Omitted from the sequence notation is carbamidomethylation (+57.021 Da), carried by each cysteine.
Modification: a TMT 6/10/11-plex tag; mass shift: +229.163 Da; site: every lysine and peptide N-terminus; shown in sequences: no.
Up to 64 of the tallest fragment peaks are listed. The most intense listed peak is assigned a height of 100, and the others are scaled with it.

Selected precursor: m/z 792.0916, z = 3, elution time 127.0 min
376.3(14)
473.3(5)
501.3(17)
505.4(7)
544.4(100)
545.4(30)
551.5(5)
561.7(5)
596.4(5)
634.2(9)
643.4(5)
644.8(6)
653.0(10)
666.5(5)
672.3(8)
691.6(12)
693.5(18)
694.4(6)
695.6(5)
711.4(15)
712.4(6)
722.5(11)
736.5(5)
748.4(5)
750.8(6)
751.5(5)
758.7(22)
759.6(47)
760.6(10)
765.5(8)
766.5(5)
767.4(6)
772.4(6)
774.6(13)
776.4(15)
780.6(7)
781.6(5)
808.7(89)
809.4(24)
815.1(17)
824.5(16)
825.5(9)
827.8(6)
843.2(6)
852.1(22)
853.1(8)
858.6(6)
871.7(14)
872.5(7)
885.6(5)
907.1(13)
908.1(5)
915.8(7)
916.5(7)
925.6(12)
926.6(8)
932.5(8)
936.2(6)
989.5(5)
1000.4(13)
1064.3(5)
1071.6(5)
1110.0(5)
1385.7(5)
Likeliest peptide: GDVPILTTEDDMVSQPAK
Match probability: 99%
Modifications: only the fixed ones; Chemical formula: C97[13C]8H174N22[15N]2O35S; Calculated monoisotopic mass: 2373.2503 Da; Precursor error: +1.1 ppm; Intensity explained: 59%; Backbone bonds with an ion: 10 of 17; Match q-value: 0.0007; Taxon: Homo sapiens; Measured neutral mass: 2373.253 Da
Matched peaks: y3 (544.4), b13++ (808.7), y5 (759.6), y3 M+1 (545.4), b14++ (852.1), b5-H2O or b11++ (693.5), b3 (501.3), b6 (824.5), b5 (711.4), y12++ (776.4), y1 (376.3), b17++ (1000.4), b15-H2O++ (907.1), b7 (925.6), y5 M+1 (760.6), b6 M+1 (825.5), b7 M+1 (926.6), b5 M+1 (712.4), y6 (858.6), a3 (473.3), y7 (989.5), b11 (1385.7)

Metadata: In terms of species, the sample is from Homo sapiens. Enzymatic digestion was performed using trypsin. Instrument: Orbitrap Fusion (fragmentation by CID). Fragment masses are of low resolution, good to about 0.5 m/z.